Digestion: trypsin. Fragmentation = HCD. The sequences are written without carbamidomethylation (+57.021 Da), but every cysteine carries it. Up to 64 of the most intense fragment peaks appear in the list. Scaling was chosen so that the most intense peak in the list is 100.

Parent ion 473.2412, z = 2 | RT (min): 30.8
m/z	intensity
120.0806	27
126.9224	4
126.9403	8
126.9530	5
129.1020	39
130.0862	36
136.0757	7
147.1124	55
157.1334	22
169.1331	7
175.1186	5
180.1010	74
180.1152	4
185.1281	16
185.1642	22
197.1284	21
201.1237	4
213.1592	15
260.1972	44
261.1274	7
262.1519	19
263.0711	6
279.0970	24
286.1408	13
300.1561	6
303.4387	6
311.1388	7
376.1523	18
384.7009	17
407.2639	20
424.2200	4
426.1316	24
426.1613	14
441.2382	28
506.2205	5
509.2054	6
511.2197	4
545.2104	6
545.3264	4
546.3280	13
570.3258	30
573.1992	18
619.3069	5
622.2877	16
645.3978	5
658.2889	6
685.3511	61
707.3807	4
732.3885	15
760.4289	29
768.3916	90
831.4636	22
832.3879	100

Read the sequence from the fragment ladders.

The precursor m/z of 473.2412 at charge 2+ translates to a neutral mass of 944.468 Da.

Reading the y ions from the C-terminus, with water plus a proton (19.018) as the start:
y1 147.1124: +128.0946 = K
y2 260.1972: +113.0848 = L/I
y3 407.2639: +147.0667 = F
y4 570.3258: +163.0619 = Y
y5 685.3511: +115.0253 = D
y6 832.3879: +147.0368 = M(+15.99)
MH+ exceeds the last y ion by 113.09, corresponding to L/I

b series, reading in from the N-terminus, initial value a proton (1.007):
b2 261.1274: +260.1201 = possibly L/I + M(+15.99), or P + Y
b3 376.1523: +115.0249 = D

The spectrum matches IM(ox)DYFIK, whose calculated mass is 944.468 Da. These steps cannot tell L from I.

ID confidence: 99%
Peak labels:
imm F	120.0806
y1-18	129.1020
y1-17	130.0862
imm Y	136.0757
y1	147.1124
b2-64	197.1284
y2	260.1972
b2	261.1274
b3	376.1523
y3	407.2639
internal YFI	424.2200
internal M(ox)DY	426.1316
internal DYF	426.1613
precursor-64^2	441.2382
y4	570.3258
internal M(ox)DYF	573.1992
b5-64	622.2877
y5	685.3511
y6-64	768.3916
y6	832.3879